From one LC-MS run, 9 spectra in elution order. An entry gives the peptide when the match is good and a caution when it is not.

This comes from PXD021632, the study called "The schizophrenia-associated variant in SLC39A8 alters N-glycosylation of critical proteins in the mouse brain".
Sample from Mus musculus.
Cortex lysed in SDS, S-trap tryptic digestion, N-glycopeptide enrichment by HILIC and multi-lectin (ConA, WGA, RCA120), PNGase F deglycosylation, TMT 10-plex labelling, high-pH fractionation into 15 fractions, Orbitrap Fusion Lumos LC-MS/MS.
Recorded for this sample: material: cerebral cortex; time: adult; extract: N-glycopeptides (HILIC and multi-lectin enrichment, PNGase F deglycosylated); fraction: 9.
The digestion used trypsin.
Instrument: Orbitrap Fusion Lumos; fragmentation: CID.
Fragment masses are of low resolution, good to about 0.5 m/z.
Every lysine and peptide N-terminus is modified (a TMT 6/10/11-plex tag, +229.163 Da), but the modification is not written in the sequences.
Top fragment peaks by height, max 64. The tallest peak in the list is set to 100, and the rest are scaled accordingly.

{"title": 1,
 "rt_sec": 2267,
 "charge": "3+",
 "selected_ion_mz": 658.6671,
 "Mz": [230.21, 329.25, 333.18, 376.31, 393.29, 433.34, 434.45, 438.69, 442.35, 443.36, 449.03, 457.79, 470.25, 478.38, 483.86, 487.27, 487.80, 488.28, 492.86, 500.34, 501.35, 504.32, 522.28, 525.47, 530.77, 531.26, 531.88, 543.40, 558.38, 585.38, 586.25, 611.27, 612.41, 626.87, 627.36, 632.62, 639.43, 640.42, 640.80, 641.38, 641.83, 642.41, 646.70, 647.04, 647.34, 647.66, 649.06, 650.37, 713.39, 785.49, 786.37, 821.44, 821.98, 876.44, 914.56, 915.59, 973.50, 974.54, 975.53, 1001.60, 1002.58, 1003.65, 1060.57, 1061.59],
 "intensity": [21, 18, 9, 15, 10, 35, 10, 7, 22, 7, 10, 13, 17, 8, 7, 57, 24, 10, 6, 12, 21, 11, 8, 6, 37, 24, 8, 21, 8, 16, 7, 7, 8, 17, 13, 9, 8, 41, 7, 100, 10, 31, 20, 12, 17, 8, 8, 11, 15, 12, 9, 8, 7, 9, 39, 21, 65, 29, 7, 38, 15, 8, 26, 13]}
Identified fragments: 333.18 = y3, 470.25 = y4, 585.38 = y5, 713.39 = y6, 876.44 = y7, 438.69 = y7++, 973.50 = y8, 487.27 = y8++, 1060.57 = y9, 530.77 = y9++, 329.25 = b1, 442.35 = b2, 543.40 = b3, 785.49 = b5, 914.56 = b6, 1001.60 = b7, 501.35 = b7++, 821.44 = b12++, 478.38 = y8-H2O++, 650.37 = y11-H2O++, 525.47 = b3-H2O, 639.43 = b4-H2O, 640.42 = b4-NH3, 443.36 = b2 13C, 586.25 = y5 13C, 915.59 = b6 13C, 974.54 = y8 13C, 1002.58 = b7 13C, 1061.59 = y9 13C
ID: VLTNQESPYQN(+0.98)HTGR (confidence 0.98)
Monoisotopic mass: 1972.9806 Da | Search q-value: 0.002

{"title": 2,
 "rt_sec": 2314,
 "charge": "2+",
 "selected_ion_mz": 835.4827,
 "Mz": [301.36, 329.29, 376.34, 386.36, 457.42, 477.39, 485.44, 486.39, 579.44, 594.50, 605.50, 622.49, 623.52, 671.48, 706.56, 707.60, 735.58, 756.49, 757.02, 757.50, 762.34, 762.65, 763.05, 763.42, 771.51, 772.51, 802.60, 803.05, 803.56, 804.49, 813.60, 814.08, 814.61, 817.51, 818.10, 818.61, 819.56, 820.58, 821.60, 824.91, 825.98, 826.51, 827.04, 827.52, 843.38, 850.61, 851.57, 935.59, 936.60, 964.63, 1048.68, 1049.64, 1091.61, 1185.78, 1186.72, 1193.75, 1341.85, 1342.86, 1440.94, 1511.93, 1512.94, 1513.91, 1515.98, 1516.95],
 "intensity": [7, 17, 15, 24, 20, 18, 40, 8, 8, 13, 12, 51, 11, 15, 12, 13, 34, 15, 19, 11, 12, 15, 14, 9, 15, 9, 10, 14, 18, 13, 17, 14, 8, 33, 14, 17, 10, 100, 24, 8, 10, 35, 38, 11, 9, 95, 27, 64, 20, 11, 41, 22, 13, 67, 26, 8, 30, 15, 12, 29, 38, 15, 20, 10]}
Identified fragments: 376.34 = y1, 477.39 = y2, 605.50 = y3, 706.56 = y4, 820.58 = y5, 935.59 = y6, 1048.68 = y7, 1185.78 = y8, 1341.85 = y10, 671.48 = y10++, 329.29 = b1, 386.36 = b2, 485.44 = b3, 622.49 = b4, 735.58 = b5, 850.61 = b6, 964.63 = b7, 1193.75 = b9, 802.60 = y5-H2O, 803.56 = y5-NH3, 301.36 = a1, 457.42 = a3, 594.50 = a4, 707.60 = a5, 826.51 = precursor-H2O++, 486.39 = b3 13C, 623.52 = b4 13C, 821.60 = y5 13C, 851.57 = b6 13C, 936.60 = y6 13C, 1049.64 = y7 13C, 1186.72 = y8 13C, 1342.86 = y10 13C
ID: VGVHIN(+0.98)NTQTK (confidence 0.99)
Monoisotopic mass: 1668.9565 Da | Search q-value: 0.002

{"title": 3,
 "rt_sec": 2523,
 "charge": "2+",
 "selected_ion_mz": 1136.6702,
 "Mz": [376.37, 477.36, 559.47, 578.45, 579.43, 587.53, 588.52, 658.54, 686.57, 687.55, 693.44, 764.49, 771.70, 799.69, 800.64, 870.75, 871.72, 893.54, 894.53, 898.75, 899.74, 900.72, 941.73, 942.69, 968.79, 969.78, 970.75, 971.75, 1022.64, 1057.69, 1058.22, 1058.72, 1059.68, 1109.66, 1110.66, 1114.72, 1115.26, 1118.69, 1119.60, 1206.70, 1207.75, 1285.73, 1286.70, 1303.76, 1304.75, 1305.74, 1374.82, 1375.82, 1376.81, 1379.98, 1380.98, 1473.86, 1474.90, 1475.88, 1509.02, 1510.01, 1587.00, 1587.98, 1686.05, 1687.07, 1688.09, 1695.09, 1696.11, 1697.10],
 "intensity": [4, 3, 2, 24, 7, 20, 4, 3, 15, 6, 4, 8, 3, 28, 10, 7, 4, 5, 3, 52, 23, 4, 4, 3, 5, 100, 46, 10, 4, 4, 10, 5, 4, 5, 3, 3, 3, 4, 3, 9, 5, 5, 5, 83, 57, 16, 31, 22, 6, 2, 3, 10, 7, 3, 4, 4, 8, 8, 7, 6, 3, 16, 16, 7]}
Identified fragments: 376.37 = y1, 477.36 = y2, 578.45 = y3, 693.44 = y4, 764.49 = y5, 893.54 = y6, 1022.64 = y7, 1109.66 = y8, 1206.70 = y9, 1303.76 = y10, 1374.82 = y11, 1473.86 = y12, 1587.00 = y13, 1686.05 = y14, 587.53 = b1, 686.57 = b2, 799.69 = b3, 898.75 = b4, 969.78 = b5, 1379.98 = b9, 1509.02 = b10, 1695.09 = b12, 1285.73 = y10-H2O, 559.47 = a1, 658.54 = a2, 771.70 = a3, 870.75 = a4, 941.73 = a5, 579.43 = y3 13C, 588.52 = b1 13C, 687.55 = b2 13C, 800.64 = b3 13C, 894.53 = y6 13C, 899.74 = b4 13C, 970.75 = b5 13C, 1110.66 = y8 13C, 1207.75 = y9 13C, 1304.75 = y10 13C, 1375.82 = y11 13C, 1474.90 = y12 13C, 1510.01 = b10 13C, 1587.98 = y13 13C, 1687.07 = y14 13C, 1696.11 = b12 13C
ID: KVLVAPPSEEAN(+0.98)TTK (confidence 0.99)
Monoisotopic mass: 2271.3294 Da | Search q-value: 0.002

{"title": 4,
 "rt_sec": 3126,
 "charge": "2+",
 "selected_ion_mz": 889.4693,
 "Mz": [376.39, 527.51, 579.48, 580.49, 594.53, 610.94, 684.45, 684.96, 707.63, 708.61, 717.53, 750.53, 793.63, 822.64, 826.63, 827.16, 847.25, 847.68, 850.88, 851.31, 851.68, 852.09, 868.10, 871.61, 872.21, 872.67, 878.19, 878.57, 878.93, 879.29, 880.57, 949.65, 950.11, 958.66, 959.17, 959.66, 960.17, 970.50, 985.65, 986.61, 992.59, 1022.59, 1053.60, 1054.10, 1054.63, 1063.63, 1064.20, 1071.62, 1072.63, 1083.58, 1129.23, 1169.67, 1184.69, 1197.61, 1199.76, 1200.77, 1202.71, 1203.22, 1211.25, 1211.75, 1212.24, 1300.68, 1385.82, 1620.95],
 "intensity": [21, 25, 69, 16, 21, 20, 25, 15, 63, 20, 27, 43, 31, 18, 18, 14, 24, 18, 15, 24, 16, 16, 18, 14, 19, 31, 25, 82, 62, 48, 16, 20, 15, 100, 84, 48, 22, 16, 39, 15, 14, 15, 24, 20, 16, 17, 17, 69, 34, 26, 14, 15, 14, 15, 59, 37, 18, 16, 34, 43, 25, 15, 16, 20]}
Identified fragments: 376.39 = y1, 594.53 = y3, 707.63 = y4, 822.64 = y5, 985.65 = y6, 1199.76 = y8, 1385.82 = y10, 579.48 = b3, 793.63 = b5, 1071.62 = b7, 1184.69 = b8, 1053.60 = b7-H2O, 880.57 = precursor-H2O++, 580.49 = b3 13C, 708.61 = y4 13C, 986.61 = y6 13C, 1072.63 = b7 13C, 1200.77 = y8 13C
ID: YADTIYN(+0.98)ISMK (confidence 0.99)
Monoisotopic mass: 1776.9374 Da | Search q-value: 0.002

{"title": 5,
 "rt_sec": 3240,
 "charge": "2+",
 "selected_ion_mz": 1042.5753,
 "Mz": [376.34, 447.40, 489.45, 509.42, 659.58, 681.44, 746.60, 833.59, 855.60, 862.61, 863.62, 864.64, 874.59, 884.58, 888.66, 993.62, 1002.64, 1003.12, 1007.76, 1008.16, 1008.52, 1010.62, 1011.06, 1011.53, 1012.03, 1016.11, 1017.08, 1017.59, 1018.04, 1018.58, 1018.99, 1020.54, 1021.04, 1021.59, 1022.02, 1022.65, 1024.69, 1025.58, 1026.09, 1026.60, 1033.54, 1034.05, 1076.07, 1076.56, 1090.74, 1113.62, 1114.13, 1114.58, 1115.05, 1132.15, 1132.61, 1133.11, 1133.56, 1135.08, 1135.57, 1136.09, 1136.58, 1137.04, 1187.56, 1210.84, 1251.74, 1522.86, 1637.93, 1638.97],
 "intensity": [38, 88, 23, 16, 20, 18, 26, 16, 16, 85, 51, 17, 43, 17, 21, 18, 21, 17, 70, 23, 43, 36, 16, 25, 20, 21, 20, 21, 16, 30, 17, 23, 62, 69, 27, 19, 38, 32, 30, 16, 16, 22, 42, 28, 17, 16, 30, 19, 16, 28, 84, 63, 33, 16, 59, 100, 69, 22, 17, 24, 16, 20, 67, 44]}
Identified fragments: 376.34 = y1, 447.40 = y2, 746.60 = y5, 833.59 = y6, 1210.84 = y9, 874.59 = b6, 1251.74 = b9, 1522.86 = b12, 1637.93 = b13, 1020.54 = b7-NH3, 1033.54 = precursor-H2O++, 1638.97 = b13 13C
ID: LSLSEN(+0.98)YTLSIAN(+0.98)AK (confidence 0.50)

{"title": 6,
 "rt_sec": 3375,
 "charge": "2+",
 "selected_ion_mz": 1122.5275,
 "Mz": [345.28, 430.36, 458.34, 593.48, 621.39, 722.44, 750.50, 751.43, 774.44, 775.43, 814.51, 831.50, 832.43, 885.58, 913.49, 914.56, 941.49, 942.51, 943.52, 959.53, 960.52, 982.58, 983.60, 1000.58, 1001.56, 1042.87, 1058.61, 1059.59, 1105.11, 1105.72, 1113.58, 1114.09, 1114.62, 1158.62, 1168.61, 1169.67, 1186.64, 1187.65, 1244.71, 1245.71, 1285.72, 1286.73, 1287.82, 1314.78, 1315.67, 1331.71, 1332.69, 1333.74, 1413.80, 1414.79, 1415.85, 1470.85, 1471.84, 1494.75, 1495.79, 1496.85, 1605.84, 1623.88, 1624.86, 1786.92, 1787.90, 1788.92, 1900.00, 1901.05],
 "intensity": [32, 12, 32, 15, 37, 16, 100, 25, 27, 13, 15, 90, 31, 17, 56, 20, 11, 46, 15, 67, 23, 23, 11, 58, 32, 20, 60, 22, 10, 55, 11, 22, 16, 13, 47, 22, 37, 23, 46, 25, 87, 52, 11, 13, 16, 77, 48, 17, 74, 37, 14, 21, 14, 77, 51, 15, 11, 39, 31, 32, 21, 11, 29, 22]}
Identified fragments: 774.44 = y6, 831.50 = y7, 959.53 = y8, 1058.61 = y9, 1244.71 = y10, 1331.71 = y11, 1494.75 = y12, 1623.88 = y13, 1786.92 = y14, 1900.00 = y15, 345.28 = b1, 458.34 = b2, 621.39 = b3, 750.50 = b4, 913.49 = b5, 1000.58 = b6, 1186.64 = b7, 1285.72 = b8, 1413.80 = b9, 1470.85 = b10, 814.51 = y7-NH3, 942.51 = y8-NH3, 1314.78 = y11-NH3, 1605.84 = y13-H2O, 982.58 = b6-H2O, 1168.61 = b7-H2O, 430.36 = a2, 593.48 = a3, 722.44 = a4, 885.58 = a5, 1158.62 = a7, 941.49 = y8-H2O or y15-H2O++, 1113.58 = precursor-H2O++, 751.43 = b4 13C, 775.43 = y6 13C, 832.43 = y7 13C, 914.56 = b5 13C, 943.52 = y8-NH3 13C, 960.52 = y8 13C, 983.60 = b6-H2O 13C, 1001.56 = b6 13C, 1059.59 = y9 13C, 1169.67 = b7-H2O 13C, 1187.65 = b7 13C, 1245.71 = y10 13C, 1286.73 = b8 13C, 1332.69 = y11 13C, 1414.79 = b9 13C, 1471.84 = b10 13C, 1495.79 = y12 13C, 1624.86 = y13 13C, 1787.90 = y14 13C, 1901.05 = y15 13C
ID: DLYEYSWVQGPWNSN(+0.98)R (confidence 0.55); DLYEYSWVQGPWN(+0.98)SNR (confidence 0.35)
Same sequence; the site is what is uncertain.

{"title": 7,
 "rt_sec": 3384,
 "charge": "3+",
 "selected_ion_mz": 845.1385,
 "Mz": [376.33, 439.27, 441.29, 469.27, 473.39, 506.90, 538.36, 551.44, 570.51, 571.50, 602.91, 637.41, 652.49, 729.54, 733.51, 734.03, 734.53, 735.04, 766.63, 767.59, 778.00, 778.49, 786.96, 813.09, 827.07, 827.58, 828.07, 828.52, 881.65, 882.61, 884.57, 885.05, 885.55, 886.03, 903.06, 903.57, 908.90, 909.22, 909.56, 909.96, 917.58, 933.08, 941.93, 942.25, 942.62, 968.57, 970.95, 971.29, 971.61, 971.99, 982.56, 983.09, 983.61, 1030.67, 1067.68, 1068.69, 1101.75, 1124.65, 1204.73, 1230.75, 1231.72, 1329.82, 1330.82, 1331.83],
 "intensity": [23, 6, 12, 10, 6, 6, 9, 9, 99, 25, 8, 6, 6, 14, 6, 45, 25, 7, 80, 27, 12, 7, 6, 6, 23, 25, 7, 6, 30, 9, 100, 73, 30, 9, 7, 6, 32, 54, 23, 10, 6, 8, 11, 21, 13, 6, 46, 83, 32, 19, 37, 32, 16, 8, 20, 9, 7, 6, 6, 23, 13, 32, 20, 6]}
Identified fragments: 376.33 = y1, 473.39 = y2, 570.51 = y3, 766.63 = y5, 881.65 = y6, 441.29 = y6++, 1067.68 = y7, 1204.73 = y8, 602.91 = y8++, 903.06 = y14++, 729.54 = b5, 917.58 = b7, 1030.67 = b8, 1101.75 = b9, 551.44 = b9++, 1230.75 = b10, 1329.82 = b11, 734.03 = b12++, 827.07 = b13++, 884.57 = b14++, 933.08 = b15++, 982.56 = b16++, 571.50 = y3 13C, 767.59 = y5 13C, 882.61 = y6 13C, 1068.69 = y7 13C, 1231.72 = b10 13C, 1330.82 = b11 13C
ID: VSVVN(+0.98)STLAEVHWDPVPPK (confidence 0.90)
Monoisotopic mass: 2532.3994 Da | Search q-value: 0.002

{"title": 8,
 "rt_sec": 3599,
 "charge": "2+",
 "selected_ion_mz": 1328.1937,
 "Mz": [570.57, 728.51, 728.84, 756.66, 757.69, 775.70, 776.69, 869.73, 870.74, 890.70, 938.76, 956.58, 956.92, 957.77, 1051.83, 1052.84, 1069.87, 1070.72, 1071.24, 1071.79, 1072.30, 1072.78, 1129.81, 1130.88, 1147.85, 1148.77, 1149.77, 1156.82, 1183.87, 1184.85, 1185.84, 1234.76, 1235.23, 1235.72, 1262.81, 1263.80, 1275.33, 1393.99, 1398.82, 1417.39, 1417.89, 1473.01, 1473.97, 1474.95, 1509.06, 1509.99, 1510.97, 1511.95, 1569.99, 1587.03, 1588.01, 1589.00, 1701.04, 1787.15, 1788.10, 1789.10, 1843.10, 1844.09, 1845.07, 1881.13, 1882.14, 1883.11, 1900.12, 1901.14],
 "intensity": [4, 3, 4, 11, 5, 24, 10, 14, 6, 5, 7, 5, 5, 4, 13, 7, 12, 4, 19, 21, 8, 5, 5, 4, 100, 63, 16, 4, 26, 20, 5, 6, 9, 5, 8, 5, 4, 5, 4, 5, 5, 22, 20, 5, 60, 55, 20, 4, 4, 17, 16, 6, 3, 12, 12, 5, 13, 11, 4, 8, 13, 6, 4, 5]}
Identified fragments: 775.70 = y7, 890.70 = y8, 1147.85 = y11, 1473.01 = y14, 1587.03 = y15, 1787.15 = y17, 1900.12 = y18, 570.57 = b4, 756.66 = b5, 869.73 = b6, 1069.87 = b8, 1183.87 = b9, 1393.99 = b11, 1509.06 = b12, 1881.13 = b16, 1129.81 = y11-H2O, 1569.99 = y15-NH3, 1882.14 = y18-H2O, 938.76 = b7-H2O, 1051.83 = b8-H2O, 776.69 = y7 13C, 870.74 = b6 13C, 1070.72 = b8 13C, 1148.77 = y11 13C, 1184.85 = b9 13C, 1473.97 = y14 13C, 1509.99 = b12 13C, 1588.01 = y15 13C, 1788.10 = y17 13C, 1901.14 = y18 13C
ID: DPAGWLSINPIN(+0.98)GTVDTTAVLDR (confidence 0.99)
Monoisotopic mass: 2654.3755 Da | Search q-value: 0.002

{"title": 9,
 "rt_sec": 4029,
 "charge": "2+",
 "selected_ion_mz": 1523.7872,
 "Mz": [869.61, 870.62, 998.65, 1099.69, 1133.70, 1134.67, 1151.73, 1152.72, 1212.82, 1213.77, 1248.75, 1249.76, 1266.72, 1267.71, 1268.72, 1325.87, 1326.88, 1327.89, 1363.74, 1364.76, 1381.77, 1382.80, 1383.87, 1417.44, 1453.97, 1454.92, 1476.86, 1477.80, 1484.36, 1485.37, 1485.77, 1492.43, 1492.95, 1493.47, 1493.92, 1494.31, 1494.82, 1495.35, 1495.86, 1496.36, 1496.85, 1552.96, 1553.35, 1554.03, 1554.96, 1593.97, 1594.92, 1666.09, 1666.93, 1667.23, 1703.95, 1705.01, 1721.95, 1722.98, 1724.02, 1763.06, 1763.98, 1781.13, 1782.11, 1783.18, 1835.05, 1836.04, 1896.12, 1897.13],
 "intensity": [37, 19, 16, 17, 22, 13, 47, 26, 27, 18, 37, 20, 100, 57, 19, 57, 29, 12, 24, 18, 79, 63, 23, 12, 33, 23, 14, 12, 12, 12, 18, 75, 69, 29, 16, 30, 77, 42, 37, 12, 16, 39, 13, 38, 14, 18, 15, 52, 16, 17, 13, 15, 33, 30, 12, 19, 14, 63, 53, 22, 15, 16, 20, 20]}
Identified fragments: 1152.72 = y10, 1266.72 = y11, 1381.77 = y12, 1494.82 = y13, 1593.97 = y14, 1721.95 = y16, 1835.05 = y17, 869.61 = b6, 998.65 = b7, 1099.69 = b8, 1212.82 = b9, 1325.87 = b10, 1453.97 = b12, 1552.96 = b13, 1666.09 = b14, 1781.13 = b15, 1248.75 = y11-H2O, 1363.74 = y12-H2O, 1703.95 = y16-H2O, 1763.06 = b15-H2O, 870.62 = b6 13C, 1213.77 = b9 13C, 1249.76 = y11-H2O 13C, 1267.71 = y11 13C, 1326.88 = b10 13C, 1454.92 = b12 13C, 1594.92 = y14 13C, 1666.93 = b14 13C, 1722.98 = y16 13C, 1763.98 = b15-H2O 13C, 1782.11 = b15 13C, 1836.04 = y17 13C
ID: VPIQSN(+0.98)ETLLGAVIN(+0.98)NVSEAM(+15.99)ETLTR (confidence 0.70); VPIQ(+0.98)SNETLLGAVIN(+0.98)NVSEAM(+15.99)ETLTR (confidence 0.10); VPIQSN(+0.98)ETLLGAVINN(+0.98)VSEAM(+15.99)ETLTR (confidence 0.05)
Same sequence; the site is what is uncertain.